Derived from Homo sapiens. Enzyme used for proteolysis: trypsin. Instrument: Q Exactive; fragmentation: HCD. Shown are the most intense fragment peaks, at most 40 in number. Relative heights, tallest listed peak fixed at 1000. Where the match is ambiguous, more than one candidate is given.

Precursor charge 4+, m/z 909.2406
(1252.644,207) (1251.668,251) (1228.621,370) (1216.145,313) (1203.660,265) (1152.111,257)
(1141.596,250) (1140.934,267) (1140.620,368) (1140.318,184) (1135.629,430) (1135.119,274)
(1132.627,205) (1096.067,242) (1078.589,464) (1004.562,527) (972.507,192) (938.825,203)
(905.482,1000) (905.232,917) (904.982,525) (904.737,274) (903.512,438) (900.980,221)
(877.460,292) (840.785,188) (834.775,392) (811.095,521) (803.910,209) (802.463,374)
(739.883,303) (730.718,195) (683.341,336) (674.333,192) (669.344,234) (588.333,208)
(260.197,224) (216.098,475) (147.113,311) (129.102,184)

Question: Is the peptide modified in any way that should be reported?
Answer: Modifications to report: none.

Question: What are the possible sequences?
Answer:
1. SQLEEGREVLSHLQAQRVELQAQTTTLEQAIK | very strong, 99%

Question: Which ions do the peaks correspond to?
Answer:
m/z 129.102: y1-H2O
m/z 147.113: y1
m/z 216.098: b2
m/z 260.197: y2
m/z 588.333: y5
m/z 674.333: b12-H2O++
m/z 683.341: b12++
m/z 730.718: b19+++
m/z 739.883: b13++
m/z 802.463: y7
m/z 803.910: b14++
m/z 811.095: b21+++
m/z 834.775: b22+++
m/z 877.460: b23+++
m/z 903.512: y8
m/z 904.737: p-H2O++++
m/z 904.982: p-NH3++++
m/z 905.232: p-NH3++++ isotope
m/z 905.482: p-NH3++++ 2nd isotope
m/z 972.507: b17-H2O++
m/z 1004.562: y9
m/z 1078.589: y19++
m/z 1132.627: y10
m/z 1135.119: y20++
m/z 1135.629: y20++ isotope
m/z 1141.596: b10
m/z 1152.111: b20++
m/z 1203.660: y11
m/z 1216.145: b21++
m/z 1228.621: b11
m/z 1251.668: b22++

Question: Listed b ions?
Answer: b2, b10, b11, b12, b13, b14, b19, b20, b21, b22 and b23.

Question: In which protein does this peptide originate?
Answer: Filensin (BFSP1, Q12934), residues 223 to 254.